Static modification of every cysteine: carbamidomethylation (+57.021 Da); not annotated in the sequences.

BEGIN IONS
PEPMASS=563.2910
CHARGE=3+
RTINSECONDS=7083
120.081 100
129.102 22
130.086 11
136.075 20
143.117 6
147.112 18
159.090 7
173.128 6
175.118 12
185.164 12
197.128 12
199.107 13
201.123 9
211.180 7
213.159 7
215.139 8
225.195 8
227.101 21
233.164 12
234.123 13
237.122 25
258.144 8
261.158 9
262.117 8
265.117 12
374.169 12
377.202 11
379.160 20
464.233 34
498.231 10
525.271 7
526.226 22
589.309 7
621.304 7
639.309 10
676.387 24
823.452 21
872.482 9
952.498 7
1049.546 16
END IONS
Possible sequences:
  TYNFLPEFLVSTQ[Deamidated]K (prob. 98%)
Molecular formula: C80H118N16O24 | Calculated monoisotopic mass: 1686.8505 Da | Matched intensity: 85% | Species: Homo sapiens | Neutral mass: 1686.851 Da | Order taken from the database: T1-Y2, L9-V10, T12-Q13
Fragment annotation: Imm-F = 120.08, y4 = 464.23, a2 = 237.12, y6 = 676.39, y1-H2O = 129.10, b4 = 526.23, y7 = 823.45, internal PE = 227.10, Imm-Y = 136.08, b3 = 379.16, y1 = 147.11, y9 = 1049.55, internal NF-CO = 234.12, internal PE-CO = 199.11, b2 = 265.12, internal LV-CO = 185.16, internal FL-CO = 233.16, internal PEF = 374.17, y3 = 377.20, y1-NH3 = 130.09, b5 = 639.31, a4 = 498.23, internal FL = 261.16, internal NF = 262.12, y2-H2O = 258.14, internal LV = 213.16, y8 = 952.50, y9 2+ = 525.27, b5-H2O = 621.30

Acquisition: Species sampled: Homo sapiens. The sample: material: dental calculus (archaeological). Proteins were proteolysed with trypsin. Instrument and fragmentation method: Q Exactive Plus, HCD.